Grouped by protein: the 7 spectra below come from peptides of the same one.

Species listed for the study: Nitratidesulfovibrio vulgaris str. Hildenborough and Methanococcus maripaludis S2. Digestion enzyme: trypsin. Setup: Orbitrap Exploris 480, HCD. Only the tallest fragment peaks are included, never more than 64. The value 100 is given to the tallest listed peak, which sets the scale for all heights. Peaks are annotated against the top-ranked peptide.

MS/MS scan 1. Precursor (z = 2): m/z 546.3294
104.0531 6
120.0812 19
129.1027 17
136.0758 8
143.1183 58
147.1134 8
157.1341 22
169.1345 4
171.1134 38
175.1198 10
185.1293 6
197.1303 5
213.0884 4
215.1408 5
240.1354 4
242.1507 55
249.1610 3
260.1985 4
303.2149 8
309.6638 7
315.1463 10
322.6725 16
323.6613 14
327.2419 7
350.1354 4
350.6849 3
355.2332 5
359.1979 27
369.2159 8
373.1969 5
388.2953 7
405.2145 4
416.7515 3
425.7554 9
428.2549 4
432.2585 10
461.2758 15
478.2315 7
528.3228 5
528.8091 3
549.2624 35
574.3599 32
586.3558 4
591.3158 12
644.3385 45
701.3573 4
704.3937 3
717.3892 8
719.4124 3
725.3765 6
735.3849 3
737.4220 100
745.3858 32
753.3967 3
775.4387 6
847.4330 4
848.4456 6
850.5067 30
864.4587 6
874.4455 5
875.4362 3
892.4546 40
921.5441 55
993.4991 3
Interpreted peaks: 147.1134 [y1 +K], 260.1985 [y2 +L], 388.2953 [y3 +K], 574.3599 [y5 +GE], 737.4220 [y6 +Y], 369.2159 [y6++], 850.5067 [y7 +I], 425.7554 [y7++], 921.5441 [y8 +A], 461.2758 [y8++], 171.1134 [b2 +GI], 242.1507 [b3 +A], 355.2332 [b4 +I], 129.1027 [y1-H2O], 719.4124 [y6-H2O], 416.7515 [y7-H2O++], 143.1183 [a2], 327.2419 [a4], 157.1341 [IA-CO internal], 185.1293 [IA internal], 350.1354 [YGE internal], 405.2145 [AIYG internal], 428.2549 [GEKL internal], 478.2315 [YGEK internal], 136.0758 [Y immonium]
Possible identities: {"GIAIYGEKLK": "near certain"}
Looks chimeric with: MFRNPVFTPDEKR/3 at m/z 546.28, with 175.1198 [y1], 303.2149 [y2], 432.2585 [y3], 549.2624 [b4], 644.3385 [y5], 745.3858 [b6], 892.4546 [b7], 993.4991 [b8]

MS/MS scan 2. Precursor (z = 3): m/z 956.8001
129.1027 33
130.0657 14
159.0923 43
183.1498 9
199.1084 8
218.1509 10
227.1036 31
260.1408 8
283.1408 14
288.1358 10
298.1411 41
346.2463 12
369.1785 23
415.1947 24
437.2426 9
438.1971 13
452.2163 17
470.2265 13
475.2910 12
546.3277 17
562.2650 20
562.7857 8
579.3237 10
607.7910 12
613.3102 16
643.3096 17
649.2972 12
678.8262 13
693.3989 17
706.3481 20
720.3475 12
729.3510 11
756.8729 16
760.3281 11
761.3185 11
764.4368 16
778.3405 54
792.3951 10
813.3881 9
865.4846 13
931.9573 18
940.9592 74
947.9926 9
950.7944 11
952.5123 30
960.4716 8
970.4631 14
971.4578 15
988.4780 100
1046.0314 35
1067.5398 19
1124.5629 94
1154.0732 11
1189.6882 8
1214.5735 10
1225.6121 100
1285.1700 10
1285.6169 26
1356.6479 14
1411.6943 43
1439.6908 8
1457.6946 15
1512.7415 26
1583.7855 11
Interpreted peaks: 218.1509 [y2 +AK], 346.2463 [y3 +K], 475.2910 [y4 +E], 546.3277 [y5 +A], 693.3989 [y6 +F], 764.4368 [y7 +A], 865.4846 [y8 +T], 952.5123 [y9 +S], 1067.5398 [y10 +D], 1124.5629 [y11 +G], 562.7857 [y11++], 1225.6121 [y12 +T], 613.3102 [y12++], 1411.6943 [y13 +W], 706.3481 [y13++], 1512.7415 [y14 +T], 756.8729 [y14++], 1583.7855 [y15 +A], 792.3951 [y15++], 940.9592 [y18++ +PEA], 1046.0314 [y20++ +PL], 1154.0732 [y22++ +SE], 415.1947 [b4], 562.2650 [b5 +F], 649.2972 [b6 +S], 778.3405 [b7 +E], 438.1971 [b8++ +P], 988.4780 [b9 +L], 1214.5735 [b11 +PE], 607.7910 [b11++], 1285.6169 [b12 +A], 643.3096 [b12++], 1356.6479 [b13 +A], 678.8262 [b13++], 1457.6946 [b14 +T], 729.3510 [b14++], 129.1027 [y1-H2O], 931.9573 [y18-H2O++], 283.1408 [b3-NH3], 760.3281 [b7-H2O], 761.3185 [b7-NH3], 970.4631 [b9-H2O], 971.4578 [b9-NH3], 1439.6908 [b14-H2O], 720.3475 [b14-H2O++], 813.3881 [b15-H2O++], 950.7944 [parent-H2O+++], 199.1084 [EP-CO internal], 227.1036 [EP internal], 260.1408 [TW-CO internal], 288.1358 [TW internal], 298.1411 [PEA internal], 369.1785 [PEAA internal], 437.2426 [EPLP internal], 470.2265 [PEAAT internal], 159.0923 [W immonium]
Possible identities: {"NGKDFSEPLPEAATWTGDSTAFAEKAK": "near certain"}

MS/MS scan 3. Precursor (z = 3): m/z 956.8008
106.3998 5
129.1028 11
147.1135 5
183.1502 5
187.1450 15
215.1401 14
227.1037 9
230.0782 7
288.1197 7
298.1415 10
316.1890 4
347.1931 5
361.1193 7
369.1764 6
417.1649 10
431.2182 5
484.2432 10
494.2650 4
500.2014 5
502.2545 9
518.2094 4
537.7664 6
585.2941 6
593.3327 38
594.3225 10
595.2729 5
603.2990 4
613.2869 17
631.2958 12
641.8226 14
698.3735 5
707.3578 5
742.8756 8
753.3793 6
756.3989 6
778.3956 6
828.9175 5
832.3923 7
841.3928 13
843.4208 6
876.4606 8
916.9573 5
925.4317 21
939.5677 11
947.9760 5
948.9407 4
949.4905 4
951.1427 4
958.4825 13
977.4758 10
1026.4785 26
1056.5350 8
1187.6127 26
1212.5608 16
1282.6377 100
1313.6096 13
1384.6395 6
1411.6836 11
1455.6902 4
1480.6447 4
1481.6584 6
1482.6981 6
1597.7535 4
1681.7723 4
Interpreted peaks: 147.1135 [y1 +K], 347.1931 [y3 +AE], 494.2650 [y4 +F], 753.3793 [y7 +STA], 925.4317 [y9 +GD], 1026.4785 [y10 +T], 1212.5608 [y11 +W], 1313.6096 [y12 +T], 1384.6395 [y13 +A], 1455.6902 [y14 +A], 1681.7723 [y16 +PE], 841.3928 [y16++], 977.4758 [b9], 537.7664 [b10++ +P], 1187.6127 [b11 +L], 707.3578 [b13++ +PE], 742.8756 [b14++ +A], 778.3956 [b15++ +A], 828.9175 [b16++ +T], 129.1028 [y1-H2O], 832.3923 [y16-H2O++], 298.1415 [PEA internal], 369.1764 [PEAA internal]
Possible identities: {"AKNGKDFSEPLPEAATWTGDSTAFAEK": "near certain"}

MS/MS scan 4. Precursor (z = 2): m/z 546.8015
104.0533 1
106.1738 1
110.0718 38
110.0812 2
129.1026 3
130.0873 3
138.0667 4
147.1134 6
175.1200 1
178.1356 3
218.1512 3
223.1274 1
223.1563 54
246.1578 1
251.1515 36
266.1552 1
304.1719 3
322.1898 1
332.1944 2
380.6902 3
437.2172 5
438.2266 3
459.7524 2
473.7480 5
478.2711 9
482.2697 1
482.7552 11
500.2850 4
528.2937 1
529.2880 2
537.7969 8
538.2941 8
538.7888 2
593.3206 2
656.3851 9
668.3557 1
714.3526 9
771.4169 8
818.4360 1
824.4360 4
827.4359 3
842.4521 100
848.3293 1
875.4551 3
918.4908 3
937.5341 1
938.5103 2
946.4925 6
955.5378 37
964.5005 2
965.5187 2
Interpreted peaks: 147.1134 [y1 +K], 218.1512 [y2 +A], 332.1944 [y4 +GG], 500.2850 [y6 +PA], 656.3851 [y7 +R], 771.4169 [y8 +D], 842.4521 [y9 +A], 955.5378 [y10 +I], 478.2711 [y10++], 251.1515 [b2 +HI], 322.1898 [b3 +A], 437.2172 [b4 +D], 593.3206 [b5 +R], 818.4360 [b8 +PAG], 875.4551 [b9 +G], 438.2266 [b9++], 946.4925 [b10 +A], 473.7480 [b10++], 129.1026 [y1-H2O], 130.0873 [y1-NH3], 824.4360 [y9-H2O], 937.5341 [y10-H2O], 938.5103 [y10-NH3], 223.1563 [a2], 918.4908 [a10], 537.7969 [parent-H2O++], 538.2941 [parent-NH3++], 110.0718 [H immonium]
Possible identities: {"HIADRPAGGAK": "near certain"}

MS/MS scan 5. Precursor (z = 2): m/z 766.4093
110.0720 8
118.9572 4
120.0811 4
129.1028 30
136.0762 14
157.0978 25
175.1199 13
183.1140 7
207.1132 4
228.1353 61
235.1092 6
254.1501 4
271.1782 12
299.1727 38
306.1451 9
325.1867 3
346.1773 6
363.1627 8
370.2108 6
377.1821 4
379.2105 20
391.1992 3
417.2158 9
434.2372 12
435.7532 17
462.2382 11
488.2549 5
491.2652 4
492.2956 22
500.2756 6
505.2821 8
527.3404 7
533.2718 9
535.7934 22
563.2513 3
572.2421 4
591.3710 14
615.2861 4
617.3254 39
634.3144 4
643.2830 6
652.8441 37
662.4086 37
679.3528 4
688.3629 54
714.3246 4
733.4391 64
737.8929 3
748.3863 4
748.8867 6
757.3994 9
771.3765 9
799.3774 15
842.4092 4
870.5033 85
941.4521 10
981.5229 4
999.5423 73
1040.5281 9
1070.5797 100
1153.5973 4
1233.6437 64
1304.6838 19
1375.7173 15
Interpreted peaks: 175.1199 [y1 +R], 379.2105 [y3 +GF], 492.2956 [y4 +L], 733.4391 [y7 +AAV], 870.5033 [y8 +H], 435.7532 [y8++], 999.5423 [y9 +E], 500.2756 [y9++], 1070.5797 [y10 +A], 535.7934 [y10++], 1233.6437 [y11 +Y], 617.3254 [y11++], 1304.6838 [y12 +A], 652.8441 [y12++], 1375.7173 [y13 +A], 688.3629 [y13++], 737.8929 [y14++ +V], 157.0978 [b2 +GV], 228.1353 [b3 +A], 299.1727 [b4 +A], 462.2382 [b5 +Y], 533.2718 [b6 +A], 799.3774 [b8 +EH], 941.4521 [b10 +AA], 1040.5281 [b11 +V], 1153.5973 [b12 +L], 679.3528 [b14++ +GF], 981.5229 [y9-H2O], 491.2652 [y9-H2O++], 129.1028 [a2], 271.1782 [a4], 505.2821 [a6], 757.3994 [parent-H2O++], 207.1132 [AY-CO internal], 235.1092 [AY internal], 306.1451 [AAY internal], 377.1821 [AAYA internal], 110.0720 [H immonium], 120.0811 [F immonium], 136.0762 [Y immonium]
Possible identities: {"GVAAYAEHAAVLGFR": "near certain"}

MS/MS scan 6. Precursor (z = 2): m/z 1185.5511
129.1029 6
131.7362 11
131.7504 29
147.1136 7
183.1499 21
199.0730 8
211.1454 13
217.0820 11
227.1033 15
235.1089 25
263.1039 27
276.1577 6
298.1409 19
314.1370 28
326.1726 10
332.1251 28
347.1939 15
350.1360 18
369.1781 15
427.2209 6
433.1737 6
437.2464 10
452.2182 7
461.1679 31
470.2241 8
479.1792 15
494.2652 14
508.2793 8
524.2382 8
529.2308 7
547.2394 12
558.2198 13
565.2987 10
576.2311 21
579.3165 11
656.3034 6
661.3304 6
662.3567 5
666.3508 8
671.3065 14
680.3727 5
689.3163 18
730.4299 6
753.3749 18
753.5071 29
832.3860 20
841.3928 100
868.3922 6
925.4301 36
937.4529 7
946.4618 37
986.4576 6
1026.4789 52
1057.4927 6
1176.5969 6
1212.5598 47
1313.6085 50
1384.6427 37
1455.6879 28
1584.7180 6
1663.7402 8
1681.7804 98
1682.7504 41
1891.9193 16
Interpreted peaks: 147.1136 [y1 +K], 276.1577 [y2 +E], 347.1939 [y3 +A], 494.2652 [y4 +F], 565.2987 [y5 +A], 666.3508 [y6 +T], 753.3749 [y7 +S], 925.4301 [y9 +GD], 1026.4789 [y10 +T], 1212.5598 [y11 +W], 1313.6085 [y12 +T], 1384.6427 [y13 +A], 1455.6879 [y14 +A], 1584.7180 [y15 +E], 1681.7804 [y16 +P], 841.3928 [y16++], 1891.9193 [y18 +PL], 946.4618 [y18++], 263.1039 [b2 +DF], 350.1360 [b3 +S], 479.1792 [b4 +E], 576.2311 [b5 +P], 689.3163 [b6 +L], 986.4576 [b9 +PEA], 1057.4927 [b10 +A], 129.1029 [y1-H2O], 832.3860 [y16-H2O++], 937.4529 [y18-H2O++], 332.1251 [b3-H2O], 461.1679 [b4-H2O], 558.2198 [b5-H2O], 671.3065 [b6-H2O], 235.1089 [a2], 183.1499 [PL-CO internal], 199.0730 [SE-H2O internal], 211.1454 [PL internal], 217.0820 [SE internal], 227.1033 [EP internal], 298.1409 [PEA internal], 314.1370 [SEP internal], 369.1781 [PEAA internal], 427.2209 [SEPL internal], 470.2241 [PEAAT internal], 508.2793 [PLPEA internal], 579.3165 [PLPEAA internal], 656.3034 [PEAATW internal]
Possible identities: {"DFSEPLPEAATWTGDSTAFAEK": "near certain"}

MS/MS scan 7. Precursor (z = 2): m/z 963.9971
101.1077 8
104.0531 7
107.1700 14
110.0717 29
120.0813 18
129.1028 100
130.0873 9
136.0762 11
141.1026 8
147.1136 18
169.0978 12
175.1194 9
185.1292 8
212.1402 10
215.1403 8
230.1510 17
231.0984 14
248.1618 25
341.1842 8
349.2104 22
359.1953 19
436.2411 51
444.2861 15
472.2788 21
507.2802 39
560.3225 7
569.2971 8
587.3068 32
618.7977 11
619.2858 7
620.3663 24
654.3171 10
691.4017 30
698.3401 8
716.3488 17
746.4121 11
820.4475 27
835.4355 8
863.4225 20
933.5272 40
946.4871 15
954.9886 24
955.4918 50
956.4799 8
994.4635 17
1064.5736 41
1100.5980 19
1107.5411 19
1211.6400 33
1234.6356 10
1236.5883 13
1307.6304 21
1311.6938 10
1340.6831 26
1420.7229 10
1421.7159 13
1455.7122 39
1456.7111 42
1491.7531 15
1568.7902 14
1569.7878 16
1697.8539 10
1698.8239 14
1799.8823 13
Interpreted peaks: 147.1136 [y1 +K], 248.1618 [y2 +T], 349.2104 [y3 +T], 436.2411 [y4 +S], 507.2802 [y5 +A], 620.3663 [y6 +L], 691.4017 [y7 +A], 820.4475 [y8 +E], 933.5272 [y9 +L], 1064.5736 [y10 +M], 1211.6400 [y11 +F], 1340.6831 [y12 +E], 1455.7122 [y13 +D], 1568.7902 [y14 +I], 1697.8539 [y15 +E], 230.1510 [b2 +KT], 359.1953 [b3 +E], 472.2788 [b4 +I], 587.3068 [b5 +D], 716.3488 [b6 +E], 863.4225 [b7 +F], 994.4635 [b8 +M], 1107.5411 [b9 +L], 1236.5883 [b10 +E], 618.7977 [b10++], 1307.6304 [b11 +A], 654.3171 [b11++], 1420.7229 [b12 +L], 1491.7531 [b13 +A], 129.1028 [y1-H2O], 130.0873 [y1-NH3], 212.1402 [b2-H2O], 341.1842 [b3-H2O], 569.2971 [b5-H2O], 698.3401 [b6-H2O], 101.1077 [a1], 444.2861 [a4], 954.9886 [parent-H2O++], 955.4918 [parent-NH3++], 185.1292 [AL internal], 231.0984 [TE internal], 104.0531 [M immonium], 120.0813 [F immonium], 1421.7159 [b12 isotope], 1456.7111 [y13 isotope], 1569.7878 [y14 isotope]
Possible identities: {"KTEIDEFMLEALASTTK": "near certain"}

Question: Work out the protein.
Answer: Hydroxylamine reductase (hcp, P31101, Nitratidesulfovibrio vulgaris).

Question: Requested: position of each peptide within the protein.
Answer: GIAIYGEKLK (40-49), AKNGKDFSEPLPEAATWTGDSTAFAEK (104-130), NGKDFSEPLPEAATWTGDSTAFAEKAK (106-132), DFSEPLPEAATWTGDSTAFAEK (109-130), GVAAYAEHAAVLGFR (157-171), KTEIDEFMLEALASTTK (172-188), HIADRPAGGAK (339-349).

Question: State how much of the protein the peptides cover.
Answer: 82 out of 553 residues (15%).